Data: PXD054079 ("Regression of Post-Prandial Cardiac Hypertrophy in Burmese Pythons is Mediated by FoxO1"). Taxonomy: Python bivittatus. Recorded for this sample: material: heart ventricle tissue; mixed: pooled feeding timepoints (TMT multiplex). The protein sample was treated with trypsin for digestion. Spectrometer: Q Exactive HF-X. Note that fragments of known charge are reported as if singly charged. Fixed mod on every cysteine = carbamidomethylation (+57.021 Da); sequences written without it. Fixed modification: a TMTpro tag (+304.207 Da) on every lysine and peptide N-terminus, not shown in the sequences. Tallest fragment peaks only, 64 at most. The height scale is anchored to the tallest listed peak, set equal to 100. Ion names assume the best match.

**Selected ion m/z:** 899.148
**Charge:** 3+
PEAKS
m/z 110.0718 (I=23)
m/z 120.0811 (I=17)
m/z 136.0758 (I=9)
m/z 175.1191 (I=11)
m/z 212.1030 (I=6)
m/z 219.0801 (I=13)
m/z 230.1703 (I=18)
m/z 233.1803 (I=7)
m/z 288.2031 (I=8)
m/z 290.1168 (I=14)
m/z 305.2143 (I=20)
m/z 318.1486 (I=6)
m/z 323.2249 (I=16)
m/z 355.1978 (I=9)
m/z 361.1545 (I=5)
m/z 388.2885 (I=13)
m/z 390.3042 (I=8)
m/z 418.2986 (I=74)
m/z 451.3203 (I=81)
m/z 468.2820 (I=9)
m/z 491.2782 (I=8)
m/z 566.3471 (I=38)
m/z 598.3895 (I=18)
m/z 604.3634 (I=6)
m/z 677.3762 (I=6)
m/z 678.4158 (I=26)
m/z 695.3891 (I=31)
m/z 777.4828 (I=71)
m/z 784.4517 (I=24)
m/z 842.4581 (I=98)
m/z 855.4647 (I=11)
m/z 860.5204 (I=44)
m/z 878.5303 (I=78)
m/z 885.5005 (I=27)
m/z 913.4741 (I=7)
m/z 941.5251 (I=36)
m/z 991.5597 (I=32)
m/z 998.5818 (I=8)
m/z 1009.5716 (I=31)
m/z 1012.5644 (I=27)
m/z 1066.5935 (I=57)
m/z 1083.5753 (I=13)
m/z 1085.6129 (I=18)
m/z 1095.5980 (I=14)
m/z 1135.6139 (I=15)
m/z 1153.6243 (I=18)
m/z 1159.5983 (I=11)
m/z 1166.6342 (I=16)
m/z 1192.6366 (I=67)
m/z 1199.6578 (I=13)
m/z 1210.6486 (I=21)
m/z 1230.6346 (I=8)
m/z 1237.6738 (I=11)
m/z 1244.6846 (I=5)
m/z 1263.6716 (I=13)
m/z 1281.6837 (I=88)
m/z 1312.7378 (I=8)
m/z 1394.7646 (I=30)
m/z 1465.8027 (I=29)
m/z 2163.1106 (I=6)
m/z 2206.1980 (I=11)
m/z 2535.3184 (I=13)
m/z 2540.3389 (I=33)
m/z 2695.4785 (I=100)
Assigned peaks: y1 = 451.32; y2 = 566.35; y3 = 695.39; y4 = 842.46; y5 = 941.53; y6 = 1012.56; y7 = 1159.60; y8 = 1230.63; b1 = 418.30; b3 = 678.42; b4 = 777.48; b5 = 878.53; b6 = 1009.57; b7 = 1066.59; b8 = 1153.62; b9 = 1210.65; b10 = 1281.68; b11 = 1394.76; b12 = 1465.80; y3-H2O = 677.38; y7-CH4SO = 1095.60; y8-CH4SO = 1166.63; y9-CH4SO = 1237.67; b5-H2O = 860.52; b6-H2O = 991.56; b8-H2O = 1135.61; b9-H2O = 1192.64; b10-H2O = 1263.67; a1 = 390.30; int(AM(+15.99)) = 219.08; int(TMG) = 290.12; int(M(+15.99)AV) = 318.15; int(AAM(+15.99)A) = 361.15; imm. F = 120.08; imm. Y = 136.08; cleaved tag = 305.21
Top hit: LPYVTMGSGALAAM(+15.99)AVFEDK - firm
Chemical formula: C109[13C]14H197N23[15N]4O35S2
Calculated mass: 2694.4258 Da
Explained intensity: 72%
Bonds covered: 18 of 19
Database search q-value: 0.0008
Protein match: proteasome endopeptidase complex (PSMB7, A0A9F5MNS3)
Location: 212-231
Precursor neutral mass: 2694.422 Da